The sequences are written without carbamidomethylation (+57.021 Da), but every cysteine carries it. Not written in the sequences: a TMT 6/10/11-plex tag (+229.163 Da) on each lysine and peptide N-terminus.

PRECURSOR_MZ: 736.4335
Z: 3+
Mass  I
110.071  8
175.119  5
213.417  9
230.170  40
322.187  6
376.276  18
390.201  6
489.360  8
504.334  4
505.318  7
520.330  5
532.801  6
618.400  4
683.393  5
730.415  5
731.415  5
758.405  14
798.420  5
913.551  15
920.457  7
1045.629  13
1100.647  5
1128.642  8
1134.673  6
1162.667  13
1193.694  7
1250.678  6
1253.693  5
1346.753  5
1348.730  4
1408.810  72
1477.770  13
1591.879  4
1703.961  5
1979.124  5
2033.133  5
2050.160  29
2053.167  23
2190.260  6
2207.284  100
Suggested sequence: CVQSTKPSLMIQK
Chance of being right: 90%
Theoretical neutral mass: 2206.2786 Da; Share of listed intensity explained: 42%; Bonds covered: 6 of 12; From protein: Apolipoprotein B-100 (APOB, P04114); Residues: 513-525; Stretches of unproven order: V2-K6, P7-S8, M10-I11
Interpreted peaks:
m/z 230.170: tag ion
m/z 376.276: y1
m/z 390.201: b1
m/z 504.334: y2
m/z 730.415: b9²⁺
m/z 1045.629: y7
m/z 1134.673: a6
m/z 1162.667: b6
m/z 1346.753: b8
m/z 1703.961: b11
m/z 2207.284: prec

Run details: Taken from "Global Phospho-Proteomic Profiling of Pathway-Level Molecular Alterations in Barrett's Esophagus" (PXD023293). The sample was prepared from Homo sapiens. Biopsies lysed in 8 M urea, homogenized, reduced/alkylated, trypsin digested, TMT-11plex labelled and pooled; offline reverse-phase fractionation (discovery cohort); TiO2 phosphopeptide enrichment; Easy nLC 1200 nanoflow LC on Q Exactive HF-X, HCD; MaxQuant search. Digestion: trypsin. The instrument was Q Exactive HF-X. Fragments with a clear isotope pattern were recalculated as singly charged ions.